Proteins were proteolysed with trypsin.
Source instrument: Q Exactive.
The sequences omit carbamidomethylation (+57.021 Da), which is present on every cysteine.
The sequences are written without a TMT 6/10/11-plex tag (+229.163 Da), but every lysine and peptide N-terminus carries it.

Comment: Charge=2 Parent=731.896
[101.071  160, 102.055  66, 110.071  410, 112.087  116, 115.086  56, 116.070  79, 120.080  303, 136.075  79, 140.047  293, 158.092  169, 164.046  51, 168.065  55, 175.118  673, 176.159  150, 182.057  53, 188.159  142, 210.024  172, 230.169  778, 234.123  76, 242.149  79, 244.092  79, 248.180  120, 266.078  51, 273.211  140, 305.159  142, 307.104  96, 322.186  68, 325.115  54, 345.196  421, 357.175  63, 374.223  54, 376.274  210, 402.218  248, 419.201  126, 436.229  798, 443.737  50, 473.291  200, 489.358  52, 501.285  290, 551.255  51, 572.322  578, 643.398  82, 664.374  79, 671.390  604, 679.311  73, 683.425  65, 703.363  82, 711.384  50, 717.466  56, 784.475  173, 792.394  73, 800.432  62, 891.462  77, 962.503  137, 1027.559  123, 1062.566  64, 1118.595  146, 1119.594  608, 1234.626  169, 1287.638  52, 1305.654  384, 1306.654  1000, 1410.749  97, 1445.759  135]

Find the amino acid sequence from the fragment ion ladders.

The precursor, m/z 731.896 with charge state 2+, has neutral mass 1461.777 Da.

Series: y; read from: C-terminus; start: water plus a proton (19.018):
y1 175.118: +156.100 = R
y2 322.186: +147.068 = F
y3 436.229: +114.043 = N
y4 551.255: +115.026 = D
y5 679.311: +128.056 = Q
y6 792.394: +113.083 = L/I
y7 891.462: +99.068 = V
y8 962.503: +71.041 = A
y? 1118.595: +156.092 = maybe R, or G + V; order not shown
Interval from the last y ion to the full peptide (MH+): 344.19 = D with the terminal +229.16

The b series goes from the N-terminus, and its starting value is a proton (1.007):
b1 345.196: +344.189 = D with the terminal +229.16
b2 402.218: +57.022 = G
b3 501.285: +99.067 = V
b4 572.322: +71.037 = A
b5 671.390: +99.068 = V
b6 784.475: +113.085 = L/I
b8 1027.559: +243.084 = maybe D + Q, or E + N, or G + W; order not shown
Subtract the last b ion from the whole peptide (MH+, less water): 417.22 = a stretch of undetermined residues

The peptide in the match is DGVAVIQDNFR, at 1461.778 Da by calculation. The steps do not tell L from I, so the letters chosen there are not shown by the ladders.

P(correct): 0.99
Interpreted peaks: 101.071 imm. Q, 112.087 imm. R-NH3, 120.080 imm. F, 158.092 y1-NH3, 175.118 y1, 230.169 cleaved tag, 242.149 IQ internal, 244.092 QD internal, 305.159 y2-NH3, 322.186 y2, 345.196 b1, 357.175 IQD internal, 374.223 a2, 402.218 b2, 419.201 y3-NH3, 436.229 y3, 473.291 a3, 501.285 b3, 551.255 y4, 572.322 b4, 643.398 a5, 671.390 b5, 679.311 y5, 784.475 b6, 792.394 y6, 891.462 y7, 962.503 y8, 1027.559 b8, 1118.595 y10